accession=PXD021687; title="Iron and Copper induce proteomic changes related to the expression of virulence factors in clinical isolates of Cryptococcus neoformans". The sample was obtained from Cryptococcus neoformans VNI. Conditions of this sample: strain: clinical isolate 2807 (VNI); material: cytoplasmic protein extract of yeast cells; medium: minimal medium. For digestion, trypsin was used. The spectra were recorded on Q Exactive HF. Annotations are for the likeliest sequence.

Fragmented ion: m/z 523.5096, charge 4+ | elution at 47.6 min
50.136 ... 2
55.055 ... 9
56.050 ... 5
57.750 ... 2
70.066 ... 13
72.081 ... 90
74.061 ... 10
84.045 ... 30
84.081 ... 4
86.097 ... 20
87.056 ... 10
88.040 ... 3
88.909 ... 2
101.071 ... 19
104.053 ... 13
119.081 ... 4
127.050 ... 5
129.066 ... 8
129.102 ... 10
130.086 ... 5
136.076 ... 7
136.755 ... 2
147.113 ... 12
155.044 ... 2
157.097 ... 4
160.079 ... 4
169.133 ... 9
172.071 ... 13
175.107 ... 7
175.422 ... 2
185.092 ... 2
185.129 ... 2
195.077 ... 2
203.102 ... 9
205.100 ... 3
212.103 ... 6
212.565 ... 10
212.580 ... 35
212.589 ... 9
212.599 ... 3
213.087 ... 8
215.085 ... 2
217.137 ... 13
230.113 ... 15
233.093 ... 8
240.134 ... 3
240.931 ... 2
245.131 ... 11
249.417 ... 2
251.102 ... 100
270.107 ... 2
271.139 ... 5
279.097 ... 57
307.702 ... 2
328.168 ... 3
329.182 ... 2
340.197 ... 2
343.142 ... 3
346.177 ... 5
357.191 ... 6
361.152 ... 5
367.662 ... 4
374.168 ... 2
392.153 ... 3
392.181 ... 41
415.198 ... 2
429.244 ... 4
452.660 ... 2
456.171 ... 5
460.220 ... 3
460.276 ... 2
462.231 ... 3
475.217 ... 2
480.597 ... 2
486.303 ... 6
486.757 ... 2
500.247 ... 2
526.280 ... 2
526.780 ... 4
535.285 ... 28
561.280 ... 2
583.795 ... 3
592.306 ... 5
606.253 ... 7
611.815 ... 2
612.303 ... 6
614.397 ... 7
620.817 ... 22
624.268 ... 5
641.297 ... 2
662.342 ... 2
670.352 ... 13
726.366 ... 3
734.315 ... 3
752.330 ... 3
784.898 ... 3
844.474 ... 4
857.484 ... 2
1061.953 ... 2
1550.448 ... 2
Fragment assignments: {"70.07": "imm P", "72.08": "imm V", "74.06": "y(1)^2", "84.05": "imm Q-NH3", "84.08": "imm K-NH3", "86.10": "imm L/I", "87.06": "imm N", "88.04": "a(1)", "101.07": "imm Q", "104.05": "imm M", "129.07": "int GA", "129.10": "y(1)-H2O", "130.09": "y(1)-NH3", "136.08": "imm Y", "147.11": "y(1)", "157.10": "int VG", "172.07": "int GN", "185.09": "int PD-CO", "205.10": "int MT-CO", "212.10": "int NP", "213.09": "int PD", "215.09": "int MT-H2O", "217.14": "int LM-CO", "230.11": "int TQ", "233.09": "int MT", "245.13": "int LM", "251.10": "a(2)", "270.11": "int PDG", "271.14": "int VGN", "279.10": "b(2)", "307.70": "y(5)^2", "328.17": "int LMT-H2O", "329.18": "int TQV", "340.20": "int KPN", "343.14": "int MTQ-H2O", "346.18": "int LMT", "357.19": "y(10)^3", "361.15": "int MTQ", "374.17": "b(3)-H2O", "392.18": "b(3)", "429.24": "y(8)^2", "456.17": "int PDGAD", "460.22": "int MTQV", "486.30": "y(4)", "486.76": "y(9)^2", "526.28": "y(10)-H2O^2", "535.29": "y(10)^2", "583.80": "y(11)-NH3^2", "592.31": "y(11)^2", "606.25": "b(5)-H2O", "611.82": "y(12)-H2O^2", "612.30": "y(12)-NH3^2", "614.40": "y(5)", "620.82": "y(12)^2", "624.27": "b(5)", "670.35": "y(13)^2", "734.32": "b(6)-H2O", "752.33": "b(6)", "784.90": "y(15)^2", "857.48": "y(8)"}
Candidate: DYLMTQVGNPDGADKPNKK (99%)
Mods: none; Chemical formula: C89H143N25O31S; Explained intensity: 81%; Order not fixed by the main ion series: D1-Y2, G12-D14, P16-K18